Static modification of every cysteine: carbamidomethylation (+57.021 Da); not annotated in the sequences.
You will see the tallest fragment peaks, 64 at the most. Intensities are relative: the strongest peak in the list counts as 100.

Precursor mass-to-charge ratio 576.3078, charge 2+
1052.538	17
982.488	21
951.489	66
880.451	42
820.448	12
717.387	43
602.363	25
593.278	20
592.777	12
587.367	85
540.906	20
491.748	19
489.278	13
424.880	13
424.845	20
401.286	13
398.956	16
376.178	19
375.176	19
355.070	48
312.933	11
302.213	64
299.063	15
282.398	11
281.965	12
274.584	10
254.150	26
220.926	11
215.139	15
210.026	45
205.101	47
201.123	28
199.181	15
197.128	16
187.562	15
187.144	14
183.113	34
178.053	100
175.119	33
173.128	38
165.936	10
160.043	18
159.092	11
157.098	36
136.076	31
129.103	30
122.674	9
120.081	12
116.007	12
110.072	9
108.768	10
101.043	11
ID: VTAYDLLSNR
Posterior probability: 0.99
Molecular formula: C50H82N14O17; Calculated mass: 1150.5982 Da; Backbone bonds with an ion: 7 of 9; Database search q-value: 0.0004; Protein: PMS1 protein homolog 1 (PMS1, P54277); Order not shown by the fragments: L7-N9
Labelled peaks:
175.12,y1
489.28,y4
602.36,y5
717.39,y6
880.45,y7
951.49,y8
1052.54,y9
201.12,b2
183.11,b2-18
254.15,b3-18
173.13,a2
136.08,immonium Y

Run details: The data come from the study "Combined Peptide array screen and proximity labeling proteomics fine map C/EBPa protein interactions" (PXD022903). Organism of origin: Homo sapiens. Sample details: strain: NB4; material: cells; genotype: BirA* ligase only (control); extract: neutravidin pulldown of biotinylated proteins; method: BioID, label-free DDA, Q Exactive HF-X. Digestion of the proteins employed trypsin. Peptides were fragmented with HCD.